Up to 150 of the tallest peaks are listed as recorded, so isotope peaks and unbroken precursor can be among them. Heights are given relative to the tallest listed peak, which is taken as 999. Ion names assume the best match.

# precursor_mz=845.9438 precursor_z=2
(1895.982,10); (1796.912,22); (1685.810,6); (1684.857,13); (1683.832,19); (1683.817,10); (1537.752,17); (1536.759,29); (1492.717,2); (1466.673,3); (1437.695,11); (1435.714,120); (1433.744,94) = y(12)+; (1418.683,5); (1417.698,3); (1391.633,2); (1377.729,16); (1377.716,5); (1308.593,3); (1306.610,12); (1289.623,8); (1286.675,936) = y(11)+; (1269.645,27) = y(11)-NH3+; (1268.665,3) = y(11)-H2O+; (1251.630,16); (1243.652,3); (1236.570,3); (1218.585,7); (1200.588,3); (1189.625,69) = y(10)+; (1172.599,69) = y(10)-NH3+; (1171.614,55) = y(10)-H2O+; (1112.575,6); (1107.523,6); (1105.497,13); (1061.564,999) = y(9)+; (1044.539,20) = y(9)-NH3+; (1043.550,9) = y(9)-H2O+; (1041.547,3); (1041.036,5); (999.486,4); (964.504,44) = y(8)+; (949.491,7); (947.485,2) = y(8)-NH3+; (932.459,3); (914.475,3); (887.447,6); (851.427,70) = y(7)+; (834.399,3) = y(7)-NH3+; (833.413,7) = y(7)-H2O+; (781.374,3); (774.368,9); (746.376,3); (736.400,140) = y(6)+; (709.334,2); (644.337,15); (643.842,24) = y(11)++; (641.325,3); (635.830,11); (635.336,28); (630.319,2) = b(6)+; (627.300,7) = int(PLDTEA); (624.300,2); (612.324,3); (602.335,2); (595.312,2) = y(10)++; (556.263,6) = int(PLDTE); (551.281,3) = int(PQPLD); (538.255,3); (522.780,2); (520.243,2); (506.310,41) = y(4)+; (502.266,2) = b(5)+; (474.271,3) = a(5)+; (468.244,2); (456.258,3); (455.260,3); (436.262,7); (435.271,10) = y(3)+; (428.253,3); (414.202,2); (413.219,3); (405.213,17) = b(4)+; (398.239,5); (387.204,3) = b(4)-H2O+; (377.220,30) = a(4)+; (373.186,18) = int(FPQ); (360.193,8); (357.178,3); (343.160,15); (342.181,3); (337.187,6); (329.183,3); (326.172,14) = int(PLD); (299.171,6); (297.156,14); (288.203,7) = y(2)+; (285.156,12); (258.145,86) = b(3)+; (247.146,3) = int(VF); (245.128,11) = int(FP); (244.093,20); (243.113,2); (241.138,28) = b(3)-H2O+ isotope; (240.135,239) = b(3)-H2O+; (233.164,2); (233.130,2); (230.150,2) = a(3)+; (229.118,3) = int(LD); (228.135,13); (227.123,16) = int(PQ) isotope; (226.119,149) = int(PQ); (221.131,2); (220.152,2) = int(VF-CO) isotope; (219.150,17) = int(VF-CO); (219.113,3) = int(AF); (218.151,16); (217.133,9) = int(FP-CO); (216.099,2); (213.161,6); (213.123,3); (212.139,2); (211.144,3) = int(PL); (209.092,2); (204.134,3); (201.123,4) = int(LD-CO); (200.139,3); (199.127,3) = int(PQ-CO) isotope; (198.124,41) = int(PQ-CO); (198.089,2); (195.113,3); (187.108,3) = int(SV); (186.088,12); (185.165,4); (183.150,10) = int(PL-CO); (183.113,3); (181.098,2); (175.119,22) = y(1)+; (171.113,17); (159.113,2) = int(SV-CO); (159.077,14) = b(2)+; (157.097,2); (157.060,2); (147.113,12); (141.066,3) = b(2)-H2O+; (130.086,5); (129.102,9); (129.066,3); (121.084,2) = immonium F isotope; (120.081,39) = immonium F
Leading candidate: ASVFPQPLDTEAFIR
Confidence in the match: 99%
Formula: C78H119N19O23
Error: +0.3 ppm
Bond coverage: 12 of 14
Species: Trichoplusia ni
Precursor neutral mass: 1689.873 Da
Residues whose order the peaks leave open: A1-S2, T10-E11

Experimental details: The study's record names Spodoptera frugiperda and Trichoplusia ni. Experimental condition: strain: High Five; material: cells; extract: tryptic peptides, high pH reversed-phase prefractionated; method: MaxQuant Andromeda peak list, HCD FTMS. The proteins had been digested by trypsin. The peak lists were processed by MaxQuant, which moves fragments of known charge to their 1+ m/z.